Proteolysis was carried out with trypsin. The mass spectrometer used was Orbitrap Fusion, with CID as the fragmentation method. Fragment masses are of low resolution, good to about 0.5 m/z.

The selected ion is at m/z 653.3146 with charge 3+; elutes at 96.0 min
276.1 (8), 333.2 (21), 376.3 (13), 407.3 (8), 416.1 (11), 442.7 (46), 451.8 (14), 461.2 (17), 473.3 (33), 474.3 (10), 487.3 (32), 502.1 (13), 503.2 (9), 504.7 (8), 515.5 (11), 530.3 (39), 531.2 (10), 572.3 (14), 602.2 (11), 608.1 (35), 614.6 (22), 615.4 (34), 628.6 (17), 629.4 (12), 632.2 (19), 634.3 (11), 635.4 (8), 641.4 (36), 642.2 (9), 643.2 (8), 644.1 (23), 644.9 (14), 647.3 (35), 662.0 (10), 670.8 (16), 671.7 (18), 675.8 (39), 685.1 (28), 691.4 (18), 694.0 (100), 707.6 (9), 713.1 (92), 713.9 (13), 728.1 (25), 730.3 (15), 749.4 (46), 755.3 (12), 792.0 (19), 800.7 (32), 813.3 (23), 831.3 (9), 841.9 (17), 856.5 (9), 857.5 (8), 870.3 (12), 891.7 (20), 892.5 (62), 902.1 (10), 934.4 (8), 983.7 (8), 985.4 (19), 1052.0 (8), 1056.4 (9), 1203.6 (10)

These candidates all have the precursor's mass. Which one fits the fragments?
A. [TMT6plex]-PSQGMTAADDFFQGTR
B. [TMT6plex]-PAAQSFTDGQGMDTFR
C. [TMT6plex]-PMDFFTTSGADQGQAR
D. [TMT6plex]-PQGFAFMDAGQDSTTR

Chosen: A ([TMT6plex]-PSQGMTAADDFFQGTR). Matching b and y ions: 13 for A, 1 for B, 0 for C and 4 for D.

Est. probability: 99%
Assignments: 276.1 y2 +TR, 333.2 y3 +G, 461.2 y4 +Q, 608.1 y5 +F, 755.3 y6 +F, 870.3 y7 +D, 985.4 y8 +D, 1056.4 y9 +A, 614.6 y11++ +TA, 730.3 b5, 831.3 b6 +T, 487.3 b8++ +AA, 1203.6 b10 +DD, 602.2 b10++, 675.8 b11++ +F, 749.4 b12++ +F, 841.9 b14++ +QG, 892.5 b15++ +T, 813.3 b13++ or b6-H2O, 647.3 precursor-H2O+++